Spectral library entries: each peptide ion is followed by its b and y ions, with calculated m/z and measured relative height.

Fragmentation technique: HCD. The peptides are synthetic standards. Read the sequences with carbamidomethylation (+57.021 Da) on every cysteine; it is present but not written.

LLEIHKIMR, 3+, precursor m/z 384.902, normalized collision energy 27
175.119 9 y1
227.175 10 b2
274.173 2 y4++
306.159 8 y2
342.702 61 y5++
356.218 2 b3
399.244 33 y6++
419.243 24 y3
463.766 51 y7++
520.308 100 y8++
547.338 37 y4
684.397 24 y5
734.456 1 b6
797.481 8 y6
926.524 2 y7

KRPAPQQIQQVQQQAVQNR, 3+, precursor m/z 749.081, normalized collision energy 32
175.119 10 y1
285.203 23 b2
289.162 20 y2
339.706 6 b6++
403.735 28 b7++
417.220 42 y3
453.293 18 b4
460.277 23 b8++
486.254 6 y8++
516.289 41 y4
524.307 31 b9++
550.346 2 b5
587.326 54 y5
588.336 68 b10++
637.870 38 b11++
663.847 2 y11++
678.405 18 b6
701.899 23 b12++
715.385 62 y6
765.929 13 b13++
806.463 30 b7
829.958 10 b14++
843.443 78 y7
865.476 10 b15++
896.974 7 y15++
915.011 8 b16++
919.547 25 b8
971.502 100 y8
981.019 4 y17++
1047.606 24 b9
1059.070 7 y18++
1070.570 45 y9
1175.664 14 b10
1198.629 33 y10
1274.733 10 b11
1326.687 31 y11
1402.791 4 b12
1439.771 4 y12

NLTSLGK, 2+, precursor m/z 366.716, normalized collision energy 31
147.113 22 y1
204.134 100 y2
228.134 12 b2
253.153 2 y5++
317.218 23 y3
329.182 1 b3
404.250 33 y4
505.298 53 y5

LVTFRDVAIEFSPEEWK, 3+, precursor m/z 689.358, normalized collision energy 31
147.113 9 y1
213.160 28 b2
314.207 3 b3
333.192 25 y2
344.669 25 y5++
388.185 9 y6++
416.240 3 b7++
451.758 5 b8++
461.719 3 y7++
462.235 11 y3
508.300 3 b9++
572.822 4 b10++
591.277 4 y4
688.330 65 y5
732.404 8 b6
775.362 42 y6
831.472 13 b7
876.933 3 y14++
902.509 100 b8
922.430 62 y7
927.457 76 y15++
976.991 10 y16++
1015.594 33 b9
1051.473 40 y8
1144.636 29 b10
1164.557 8 y9
1291.704 3 b11

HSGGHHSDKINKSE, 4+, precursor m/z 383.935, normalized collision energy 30
148.060 47 y1
225.098 66 b2
234.102 6 b7+++
235.092 30 y2
238.604 16 b5++
282.120 5 b3
295.661 3 y5++
307.133 19 b6++
339.141 67 b4
350.649 5 b7++
353.181 39 y9+++
359.708 11 y6++
363.187 25 y3
408.163 39 b8++
433.550 6 b12+++
436.881 5 y12+++
460.738 22 y8++
462.560 13 b13+++
465.892 19 y13+++
472.210 19 b9++
476.200 100 b5
477.230 62 y4
529.267 15 y9++
590.314 26 y5
718.409 4 y6

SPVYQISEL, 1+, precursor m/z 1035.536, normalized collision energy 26
185.092 4 b2
284.160 19 b3
348.177 4 y3
447.224 22 b4
461.261 5 y4
575.282 94 b5
589.319 14 y5
688.366 100 b6
752.383 14 y6
775.398 23 b7
904.441 27 b8
948.504 2 y8

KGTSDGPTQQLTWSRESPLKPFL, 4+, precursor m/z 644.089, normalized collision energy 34
132.102 15 y1
186.124 3 b2
279.170 22 y2
287.171 4 b3
322.156 4 b7++
357.731 4 y6++
372.680 14 b8++
374.203 3 b4
376.223 100 y3
436.709 6 b9++
489.230 13 b5
500.738 11 b10++
504.318 8 y4
546.252 52 b6
557.280 3 b11++
587.335 10 y10++
643.305 3 b7
680.375 15 y11++
730.898 39 y12++
733.378 1 b20+++
744.352 22 b8
744.360 22 b14++
787.440 17 y13++
851.470 11 y14++
872.411 15 b9
915.499 3 y15++
1000.469 10 b10

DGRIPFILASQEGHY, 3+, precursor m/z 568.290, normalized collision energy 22
182.081 3 y1
270.150 3 b5++
317.135 4 y5++
319.140 3 y2
343.685 9 b6++
360.651 13 y6++
376.162 11 y3
396.170 17 y7++
400.227 46 b7++
442.241 3 b4
452.712 37 y8++
456.769 100 b8++
492.287 57 b9++
505.204 19 y4
509.254 6 y9++
535.803 12 b10++
599.833 2 b11++
631.314 1 y11++
633.263 14 y5
664.354 4 b12++
686.362 43 b6
720.295 76 y6
761.394 1 b14++
791.332 75 y7
799.446 82 b7
904.416 28 y8
912.530 17 b8
983.567 7 b9
1017.500 2 y9
1070.599 1 b10

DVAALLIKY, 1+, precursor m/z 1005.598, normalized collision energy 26
286.140 3 b3
310.176 9 y2
357.177 19 b4
423.260 8 y3
470.261 54 b5
536.344 10 y4
583.345 100 b6
649.428 5 y5
696.429 39 b7
720.465 4 y6
791.503 3 y7
824.524 3 b8
890.571 3 y8

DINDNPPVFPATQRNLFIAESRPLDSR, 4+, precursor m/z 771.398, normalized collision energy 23
175.119 1 y1
229.118 12 b2
262.151 28 y2
343.161 9 b3
415.728 2 y7++
458.188 11 b4
572.231 15 b5
601.327 1 y15+++
669.284 2 b6
691.040 10 y18+++
740.062 9 y19+++
773.085 1 y20+++
805.436 34 y21+++
832.759 2 b22+++
837.787 100 y22+++
865.405 1 b8
875.801 15 y23+++
914.144 8 y24+++
952.158 7 y25+++
1297.161 1 b23++